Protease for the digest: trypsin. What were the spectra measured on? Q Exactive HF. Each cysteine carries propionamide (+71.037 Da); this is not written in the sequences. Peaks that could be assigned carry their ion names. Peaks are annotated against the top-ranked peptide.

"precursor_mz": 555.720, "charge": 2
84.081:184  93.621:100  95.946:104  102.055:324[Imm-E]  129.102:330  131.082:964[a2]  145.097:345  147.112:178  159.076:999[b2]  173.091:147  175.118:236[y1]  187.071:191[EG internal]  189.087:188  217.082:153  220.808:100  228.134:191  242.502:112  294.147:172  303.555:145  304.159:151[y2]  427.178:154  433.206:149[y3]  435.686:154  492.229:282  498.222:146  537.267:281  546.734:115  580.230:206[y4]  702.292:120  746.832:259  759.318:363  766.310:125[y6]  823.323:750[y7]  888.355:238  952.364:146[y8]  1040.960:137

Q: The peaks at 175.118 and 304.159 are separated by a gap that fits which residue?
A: They sit 129.041 apart, and that matches glutamate (E) (residue mass 129.043).

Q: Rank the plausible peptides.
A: SAEGGEM[Oxidation]EER
Probability correct: 99%
Lower-ranked matches: none

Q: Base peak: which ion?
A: Peak m/z 159.076 -> b2: the first 2 residues (SA), charge 1+.